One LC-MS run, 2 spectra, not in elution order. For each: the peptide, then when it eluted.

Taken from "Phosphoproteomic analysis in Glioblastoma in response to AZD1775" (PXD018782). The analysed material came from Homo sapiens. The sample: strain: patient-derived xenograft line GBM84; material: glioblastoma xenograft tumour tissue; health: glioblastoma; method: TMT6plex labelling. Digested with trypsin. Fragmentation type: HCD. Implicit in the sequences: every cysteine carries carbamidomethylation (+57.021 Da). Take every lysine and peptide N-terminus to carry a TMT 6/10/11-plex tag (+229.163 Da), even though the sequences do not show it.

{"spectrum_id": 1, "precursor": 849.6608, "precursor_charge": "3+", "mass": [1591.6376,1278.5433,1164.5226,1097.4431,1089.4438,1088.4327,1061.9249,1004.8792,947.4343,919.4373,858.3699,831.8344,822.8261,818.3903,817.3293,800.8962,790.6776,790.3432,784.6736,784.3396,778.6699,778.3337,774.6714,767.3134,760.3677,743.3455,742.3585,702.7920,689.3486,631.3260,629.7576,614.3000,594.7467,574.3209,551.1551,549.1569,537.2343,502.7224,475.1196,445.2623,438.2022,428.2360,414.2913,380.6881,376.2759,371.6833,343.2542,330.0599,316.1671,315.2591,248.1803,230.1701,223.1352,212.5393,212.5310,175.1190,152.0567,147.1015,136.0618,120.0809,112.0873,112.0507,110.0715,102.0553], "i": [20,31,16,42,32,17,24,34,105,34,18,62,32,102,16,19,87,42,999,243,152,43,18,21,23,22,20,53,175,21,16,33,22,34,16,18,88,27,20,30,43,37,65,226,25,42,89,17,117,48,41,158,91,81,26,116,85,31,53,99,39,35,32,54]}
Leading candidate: IACDEEFS[+79.9663]DS[+79.9663]EDEGEGGRR, confident
Assignments: 102.0553 -> imm E, 112.0873 -> imm R-NH3, 120.0809 -> imm F, 175.1190 -> y1+, 223.1352 -> y4++, 230.1701 -> intact tag, 315.2591 -> a1+, 316.1671 -> y6++, 343.2542 -> b1+, 371.6833 -> y7-H2O++, 380.6881 -> y7++, 414.2913 -> b2+, 428.2360 -> y4-NH3+, 438.2022 -> y8++, 445.2623 -> y4+, 502.7224 -> y9++, 537.2343 -> y10-H3PO4++, 574.3209 -> b3+, 594.7467 -> y11-H3PO4++, 614.3000 -> y6-NH3+, 631.3260 -> y6+, 689.3486 -> b4+, 742.3585 -> y7-H2O+, 743.3455 -> y7-NH3+, 760.3677 -> y7+, 818.3903 -> b5+, 858.3699 -> y8-NH3+, 919.4373 -> a6+, 947.4343 -> b6+, 1278.5433 -> b9-H3PO4+
RT (min): 52.0

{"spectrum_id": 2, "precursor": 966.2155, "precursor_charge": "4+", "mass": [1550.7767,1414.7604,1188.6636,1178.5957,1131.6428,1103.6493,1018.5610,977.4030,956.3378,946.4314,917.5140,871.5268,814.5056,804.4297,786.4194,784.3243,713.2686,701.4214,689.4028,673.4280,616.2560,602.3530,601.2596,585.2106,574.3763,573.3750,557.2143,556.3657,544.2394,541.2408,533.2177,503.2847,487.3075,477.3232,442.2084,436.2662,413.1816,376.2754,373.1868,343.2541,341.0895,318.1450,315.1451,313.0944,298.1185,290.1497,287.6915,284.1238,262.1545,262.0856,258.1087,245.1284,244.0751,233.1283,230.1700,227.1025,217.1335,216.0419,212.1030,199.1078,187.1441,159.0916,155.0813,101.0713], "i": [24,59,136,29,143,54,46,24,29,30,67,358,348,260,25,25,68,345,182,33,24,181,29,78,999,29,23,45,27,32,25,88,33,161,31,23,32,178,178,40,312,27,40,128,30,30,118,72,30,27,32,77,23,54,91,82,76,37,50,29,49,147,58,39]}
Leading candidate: LCVVLGPYGPEWQENPY[+79.9663]PFQCTIDDPTK, confident
Assignments: 101.0713 -> imm Q, 155.0813 -> GP internal, 159.0916 -> imm W, 199.1078 -> PT internal, 212.1030 -> NP internal, 216.0419 -> imm Y(ph), 217.1335 -> PF-CO internal, 227.1025 -> PE internal, 230.1700 -> intact tag, 244.0751 -> CT-H2O internal, 245.1284 -> PF internal, 258.1087 -> QE internal, 262.0856 -> CT internal, 284.1238 -> GPE internal, 287.6915 -> y3++, 313.0944 -> PY[+79.9663]-CO internal, 315.1451 -> WQ internal, 318.1450 -> GPY internal, 341.0895 -> PY[+79.9663] internal, 343.2541 -> b1+, 373.1868 -> PFQ internal, 376.2754 -> y1+, 413.1816 -> PEW internal, 477.3232 -> y2+, 503.2847 -> b2+, 533.2177 -> PFQC internal, 541.2408 -> PEWQ internal, 544.2394 -> PYGPE internal, 556.3657 -> y3-H2O+, 574.3763 -> y3+, 585.2106 -> PY[+79.9663]PF internal, 602.3530 -> b3+, 673.4280 -> a4+, 689.4028 -> y4+, 701.4214 -> b4+, 713.2686 -> PY[+79.9663]PFQ internal, 784.3243 -> PEWQEN internal, 786.4194 -> y5-H2O+, 804.4297 -> y5+, 814.5056 -> b5+, 871.5268 -> b6+, 917.5140 -> y6+, 1018.5610 -> y7+, 1103.6493 -> a8+, 1131.6428 -> b8+, 1178.5957 -> y8+, 1188.6636 -> b9+, 1414.7604 -> b11+, 1550.7767 -> y11+
RT (min): 115.6